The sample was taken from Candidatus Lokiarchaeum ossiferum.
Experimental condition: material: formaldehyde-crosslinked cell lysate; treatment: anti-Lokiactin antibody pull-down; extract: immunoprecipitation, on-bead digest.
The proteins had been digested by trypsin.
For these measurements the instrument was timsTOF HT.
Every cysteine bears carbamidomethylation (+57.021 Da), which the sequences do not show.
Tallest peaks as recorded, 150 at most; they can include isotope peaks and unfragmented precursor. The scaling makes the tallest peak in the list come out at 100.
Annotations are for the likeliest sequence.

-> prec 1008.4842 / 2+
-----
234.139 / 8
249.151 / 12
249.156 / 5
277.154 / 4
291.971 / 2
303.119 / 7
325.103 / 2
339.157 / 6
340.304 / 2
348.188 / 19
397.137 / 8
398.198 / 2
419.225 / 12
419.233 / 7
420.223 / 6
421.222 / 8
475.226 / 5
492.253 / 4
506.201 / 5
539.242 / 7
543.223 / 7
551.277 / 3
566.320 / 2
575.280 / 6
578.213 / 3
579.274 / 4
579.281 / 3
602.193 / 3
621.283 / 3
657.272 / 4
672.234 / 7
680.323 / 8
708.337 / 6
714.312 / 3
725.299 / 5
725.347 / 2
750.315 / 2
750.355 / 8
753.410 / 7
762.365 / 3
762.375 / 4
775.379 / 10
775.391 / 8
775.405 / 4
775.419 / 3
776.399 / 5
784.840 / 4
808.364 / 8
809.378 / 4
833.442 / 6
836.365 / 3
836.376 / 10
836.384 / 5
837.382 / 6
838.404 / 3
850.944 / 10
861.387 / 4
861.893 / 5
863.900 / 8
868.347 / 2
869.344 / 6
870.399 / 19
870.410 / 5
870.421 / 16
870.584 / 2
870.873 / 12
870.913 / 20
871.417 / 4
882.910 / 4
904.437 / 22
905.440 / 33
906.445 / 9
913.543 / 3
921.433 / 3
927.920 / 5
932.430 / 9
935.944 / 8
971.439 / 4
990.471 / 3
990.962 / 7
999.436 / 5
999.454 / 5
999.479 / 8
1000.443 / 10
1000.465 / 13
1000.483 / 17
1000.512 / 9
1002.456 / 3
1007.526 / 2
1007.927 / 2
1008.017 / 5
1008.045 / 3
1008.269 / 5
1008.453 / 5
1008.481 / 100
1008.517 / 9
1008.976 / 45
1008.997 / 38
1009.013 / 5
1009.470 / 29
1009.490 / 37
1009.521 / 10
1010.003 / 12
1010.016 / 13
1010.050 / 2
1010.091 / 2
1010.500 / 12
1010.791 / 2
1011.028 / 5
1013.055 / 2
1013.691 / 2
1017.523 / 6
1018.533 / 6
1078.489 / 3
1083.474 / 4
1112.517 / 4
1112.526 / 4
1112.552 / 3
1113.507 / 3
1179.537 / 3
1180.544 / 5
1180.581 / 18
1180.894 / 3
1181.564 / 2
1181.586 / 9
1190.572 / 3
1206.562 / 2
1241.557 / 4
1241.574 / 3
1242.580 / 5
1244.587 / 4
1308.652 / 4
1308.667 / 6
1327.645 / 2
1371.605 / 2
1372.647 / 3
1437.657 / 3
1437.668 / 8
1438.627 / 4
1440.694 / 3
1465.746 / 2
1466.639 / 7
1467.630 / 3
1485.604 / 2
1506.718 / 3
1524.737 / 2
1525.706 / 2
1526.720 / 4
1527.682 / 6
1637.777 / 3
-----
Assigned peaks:
348.188 → y3 +NSK
419.225 → y4 +A
775.391 → y7 +ENI
904.437 → y8 +E
1017.523 → y9 +I
1180.581 → y10 +Y
1308.652 → y11 +Q
1437.668 → y12 +E
1524.737 → y13 +S
870.410 → y15^2 +SQ
277.154 → b2 +YI
492.253 → b4 +SQ
579.281 → b5 +S
836.376 → b7 +EQ
999.436 → b8 +Y
1112.526 → b9 +I
1241.574 → b10 +E
1000.483 → y9-NH3
1506.718 → y13-H2O
861.387 → y15-H2O^2
475.226 → b4-NH3
1466.639 → b12-H2O
249.156 → a2
999.479 → precursor-H2O^2
1008.481 → precursor^2
776.399 → y7 iso1
837.382 → b7 iso1
861.893 → y15-H2O^2 iso1
1008.976 → precursor^2 iso1
1009.470 → precursor^2 iso2
1018.533 → y9 iso1
1181.586 → y10 iso1
1467.630 → b12-H2O iso1
Call: YISQSEQYIEENIANSK
Certainty: 0.99
PTMs: none
Precursor error: +2.7 ppm
Intensity explained: 36%
Cleavages seen: 10 of 16
Protein's organism: Candidatus Lokiarchaeum
Observed mass: 2014.954 Da